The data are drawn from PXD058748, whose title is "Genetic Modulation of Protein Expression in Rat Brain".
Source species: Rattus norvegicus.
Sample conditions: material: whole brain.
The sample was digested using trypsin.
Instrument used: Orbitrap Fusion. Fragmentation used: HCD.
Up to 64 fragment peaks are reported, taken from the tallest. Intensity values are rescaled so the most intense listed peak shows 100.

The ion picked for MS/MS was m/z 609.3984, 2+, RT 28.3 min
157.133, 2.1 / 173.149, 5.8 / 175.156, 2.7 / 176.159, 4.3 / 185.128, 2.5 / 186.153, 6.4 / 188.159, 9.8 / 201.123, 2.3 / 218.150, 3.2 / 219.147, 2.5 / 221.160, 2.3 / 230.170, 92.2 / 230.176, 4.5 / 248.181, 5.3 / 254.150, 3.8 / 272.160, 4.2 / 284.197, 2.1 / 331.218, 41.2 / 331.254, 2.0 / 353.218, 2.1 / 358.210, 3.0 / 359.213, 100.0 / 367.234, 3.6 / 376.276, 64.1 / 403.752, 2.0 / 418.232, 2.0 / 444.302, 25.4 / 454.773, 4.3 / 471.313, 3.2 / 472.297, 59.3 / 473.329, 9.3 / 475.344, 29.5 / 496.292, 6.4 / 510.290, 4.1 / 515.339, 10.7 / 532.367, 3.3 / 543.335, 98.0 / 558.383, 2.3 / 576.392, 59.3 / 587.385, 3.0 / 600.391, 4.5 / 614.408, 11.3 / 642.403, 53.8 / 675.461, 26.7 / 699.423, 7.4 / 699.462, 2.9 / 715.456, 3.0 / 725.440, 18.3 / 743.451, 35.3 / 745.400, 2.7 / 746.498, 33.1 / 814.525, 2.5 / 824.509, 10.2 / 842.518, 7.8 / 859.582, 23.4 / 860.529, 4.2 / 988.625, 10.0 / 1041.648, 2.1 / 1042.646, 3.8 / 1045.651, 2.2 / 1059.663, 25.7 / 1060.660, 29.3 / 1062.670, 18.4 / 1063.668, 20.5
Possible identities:
  [+229.1629]-ELAVTVK[+229.1629]	65%
  [+229.1629]-EIAVTVK[+229.1629]	30%
Assignments under the best match: int(LA-CO) = 157.133, int(LA) = 185.128, int(VT) = 201.123, cleaved tag = 230.170, int(AVT-H2O) = 254.150, int(AVT) = 272.160, int(LAV) = 284.197, a1 = 331.218, b1 = 359.213, y1 = 376.276, a2 = 444.302, b2 = 472.297, y2 = 475.344, a3 = 515.339, b3 = 543.335, y3-H2O = 558.383, y3 = 576.392, precursor-H2O++ = 600.391, a4 = 614.408, b4 = 642.403, y4 = 675.461, a5 = 715.456, b5-H2O = 725.440, b5 = 743.451, y5 = 746.498, a6 = 814.525, b6-H2O = 824.509, b6 = 842.518, y6 = 859.582